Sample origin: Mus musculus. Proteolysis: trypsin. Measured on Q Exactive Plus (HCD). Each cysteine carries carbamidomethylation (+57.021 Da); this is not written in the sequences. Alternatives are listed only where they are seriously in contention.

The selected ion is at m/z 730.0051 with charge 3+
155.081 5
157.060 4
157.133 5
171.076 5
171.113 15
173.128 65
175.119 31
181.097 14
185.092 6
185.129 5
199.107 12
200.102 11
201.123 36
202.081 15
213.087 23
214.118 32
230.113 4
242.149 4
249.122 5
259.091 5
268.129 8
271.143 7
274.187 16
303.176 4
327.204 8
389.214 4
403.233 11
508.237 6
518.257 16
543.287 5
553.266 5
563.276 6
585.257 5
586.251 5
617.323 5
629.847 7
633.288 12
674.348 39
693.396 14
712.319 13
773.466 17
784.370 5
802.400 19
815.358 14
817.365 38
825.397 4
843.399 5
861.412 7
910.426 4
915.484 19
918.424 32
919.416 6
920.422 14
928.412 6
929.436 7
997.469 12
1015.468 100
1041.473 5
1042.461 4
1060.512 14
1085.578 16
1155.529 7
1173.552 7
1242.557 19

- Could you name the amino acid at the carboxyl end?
  It is arginine (R).

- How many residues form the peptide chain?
  21 amino acid residues.

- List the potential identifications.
  1. SLSNSNPDISGTPTSPDDEVR (confidence 99%)

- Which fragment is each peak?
  int(TP-CO) = 171.113; a2 = 173.128; y1 = 175.119; int(TP-H2O) = 181.097; int(SP) = 185.092; int(TP) = 199.107; b2 = 201.123; int(SN) = 202.081; int(PD) = 213.087; y2 = 274.187; y3 = 403.233; y9++ = 508.237; y4 = 518.257; b6-H2O = 585.257; b6-NH3 = 586.251; y5 = 633.288; y6-H2O = 712.319; y15-H2O++ = 784.370; b8 = 815.358; y7 = 817.365; b9-H2O = 910.426; y8 = 918.424; b10-H2O = 997.469; b10 = 1015.468; y20-NH3++ = 1042.461; b12-H2O = 1155.529; b12 = 1173.552; y12-H2O = 1242.557

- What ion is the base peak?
  Ion b10 is the peak at m/z 1015.468: the first 10 residues (SLSNSNPDIS), charge 1+.

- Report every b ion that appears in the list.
  b2, b8, b10 and b12.

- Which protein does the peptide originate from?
  Dedicator of cytokinesis protein 7 (Dock7, Q8R1A4), residues 896 to 916.

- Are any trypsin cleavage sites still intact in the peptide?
  It has none.